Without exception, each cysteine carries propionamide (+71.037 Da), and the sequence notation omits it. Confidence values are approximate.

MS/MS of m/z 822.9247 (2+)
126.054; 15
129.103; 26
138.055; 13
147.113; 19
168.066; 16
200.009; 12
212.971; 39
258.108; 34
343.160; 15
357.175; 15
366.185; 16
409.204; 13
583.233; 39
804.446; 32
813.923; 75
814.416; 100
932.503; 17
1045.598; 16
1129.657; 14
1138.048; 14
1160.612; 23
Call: QEVQDLQASLKEEK
Est. probability: 99%
Modified residues: none
Molecular formula: C69H117N19O27
Cleavages seen: 7 of 13
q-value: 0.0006
Neutral mass: 1643.835 Da
Marked peaks: 129.10: y1-H2O, 147.11: y1, 258.11: b2, 343.16: internal VQD, 357.18: b3, 583.23: b5-NH3, 804.45: y7, 813.92: prec-H2O^2, 814.42: prec-NH3^2, 932.50: y8, 1045.60: y9, 1160.61: y10

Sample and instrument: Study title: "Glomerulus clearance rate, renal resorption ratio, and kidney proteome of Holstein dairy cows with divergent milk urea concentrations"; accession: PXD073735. The sample was obtained from Bos taurus. Recorded for this sample: strain: German Holstein; material: kidney cortex and medulla; medium: total mixed ration, 15% crude protein. Protease for the digest: trypsin. Instrument: Q Exactive HF.